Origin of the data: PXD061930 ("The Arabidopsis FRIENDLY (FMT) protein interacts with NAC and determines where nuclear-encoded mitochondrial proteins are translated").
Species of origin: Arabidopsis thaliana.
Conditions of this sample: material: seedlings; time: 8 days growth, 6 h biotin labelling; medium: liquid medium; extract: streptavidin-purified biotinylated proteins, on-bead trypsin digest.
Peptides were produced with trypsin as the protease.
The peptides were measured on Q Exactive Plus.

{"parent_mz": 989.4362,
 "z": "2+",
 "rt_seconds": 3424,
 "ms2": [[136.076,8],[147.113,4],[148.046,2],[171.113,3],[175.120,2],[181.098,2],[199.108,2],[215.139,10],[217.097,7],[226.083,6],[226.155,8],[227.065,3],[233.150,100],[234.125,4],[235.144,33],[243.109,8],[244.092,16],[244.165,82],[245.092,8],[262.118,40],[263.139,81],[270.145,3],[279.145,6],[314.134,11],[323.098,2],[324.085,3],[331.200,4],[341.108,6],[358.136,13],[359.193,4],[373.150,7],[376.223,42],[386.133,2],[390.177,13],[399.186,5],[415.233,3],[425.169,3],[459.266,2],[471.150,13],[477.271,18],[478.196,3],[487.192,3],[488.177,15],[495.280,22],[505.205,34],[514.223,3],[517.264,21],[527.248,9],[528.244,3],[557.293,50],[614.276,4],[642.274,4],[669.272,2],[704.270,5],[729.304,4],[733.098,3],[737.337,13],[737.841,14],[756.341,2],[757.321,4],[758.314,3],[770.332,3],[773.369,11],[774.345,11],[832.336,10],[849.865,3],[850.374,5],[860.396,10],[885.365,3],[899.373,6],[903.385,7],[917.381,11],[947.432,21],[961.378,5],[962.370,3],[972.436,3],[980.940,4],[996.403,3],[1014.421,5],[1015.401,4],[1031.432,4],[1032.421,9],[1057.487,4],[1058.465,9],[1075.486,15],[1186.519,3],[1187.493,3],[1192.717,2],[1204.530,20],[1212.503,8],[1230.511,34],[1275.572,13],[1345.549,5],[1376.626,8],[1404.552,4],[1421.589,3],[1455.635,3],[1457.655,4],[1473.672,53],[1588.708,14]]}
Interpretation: FNQDPTAEQSSSEPTDPK
Probability correct: 99%
Precursor mass error: -1.1 ppm
Share of listed intensity explained: 52%
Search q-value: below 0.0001
Protein match: (thale cress) hypothetical protein (At2g40435, A0A178VRF4)
Residues: 50-67
Order not fixed by the main ion series: F1-N2, S12-E13, P14-T15
Labelled peaks: y1 147.113, y2 244.165, y3 359.193, y5 557.293, y7 773.369, y8 860.396, y9 947.432, y10 1075.486, y11 1204.530, y12 1275.572, y13 1376.626, y14 1473.672, y14 2+ 737.337, y15 1588.708, b2 262.118, b3 390.177, b4 505.205, b7 774.345, b8 903.385, b13 1421.589, y2-H2O 226.155, y10-H2O 1057.487, y10-NH3 1058.465, y11-H2O 1186.519, y16-NH3 2+ 850.374, b2-NH3 245.092, b3-NH3 373.150, b4-H2O 487.192, b4-NH3 488.177, b7-NH3 757.321, b8-H2O 885.365, b9-NH3 1014.421, b11-H2O 1187.493, b13-NH3 1404.552, a2 234.125, PT-CO internal 171.113, PT-H2O internal 181.098, PT internal 199.108, NQ internal 243.109, QD internal 244.092, PTA internal 270.145, DPT internal 314.134, NQD internal 358.136, PTAE internal 399.186, PTAEQ internal 527.248, PTAEQS internal 614.276, y14 2+ M+1 737.841